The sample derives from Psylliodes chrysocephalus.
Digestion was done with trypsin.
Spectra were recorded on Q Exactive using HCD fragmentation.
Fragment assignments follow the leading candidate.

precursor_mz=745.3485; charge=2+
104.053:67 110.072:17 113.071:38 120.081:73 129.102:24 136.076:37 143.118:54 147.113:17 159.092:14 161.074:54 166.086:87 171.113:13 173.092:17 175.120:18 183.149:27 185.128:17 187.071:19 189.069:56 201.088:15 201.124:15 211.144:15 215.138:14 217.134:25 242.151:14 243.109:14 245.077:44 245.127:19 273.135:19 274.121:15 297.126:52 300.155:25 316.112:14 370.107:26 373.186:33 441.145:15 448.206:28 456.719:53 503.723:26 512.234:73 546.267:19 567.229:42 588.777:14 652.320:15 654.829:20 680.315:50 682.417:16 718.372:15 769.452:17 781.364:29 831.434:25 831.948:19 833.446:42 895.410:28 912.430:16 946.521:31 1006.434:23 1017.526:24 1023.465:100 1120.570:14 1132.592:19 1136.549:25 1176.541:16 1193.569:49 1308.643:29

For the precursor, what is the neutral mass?
Evaluating 2 × (m/z − 1.00728) gives 1488.682 Da.

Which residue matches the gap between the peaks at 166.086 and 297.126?
Gap 131.040: methionine (M), residue mass 131.040.

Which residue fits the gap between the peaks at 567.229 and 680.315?
The residue mass of leucine or isoleucine (L/I) is 113.084, which matches the gap of 113.086.

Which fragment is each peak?
imm M = 104.05, imm H = 110.07, imm F = 120.08, internal IG-CO = 143.12, imm W = 159.09, internal GM-CO = 161.07, y1+ = 166.09, internal IG = 171.11, internal GM = 189.07, internal IT = 215.14, internal QI = 242.15, internal NQ = 243.11, a2+ = 273.14, y2+ = 297.13, b7++ = 448.21, b8-NH3++ = 503.72, b8++ = 512.23, b4+ = 567.23, b10-NH3++ = 588.78, a5+ = 652.32, b5+ = 680.32, b6+ = 781.36, b7+ = 895.41, b8-NH3+ = 1006.43, b8+ = 1023.47, b9+ = 1136.55, b10-NH3+ = 1176.54, b10+ = 1193.57

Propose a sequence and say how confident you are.
NWEHITNQIGMF, near certain

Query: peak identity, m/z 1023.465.
Assignment for m/z 1023.465: b8+, i.e. the first 8 residues (NWEHITNQ), charge 1+.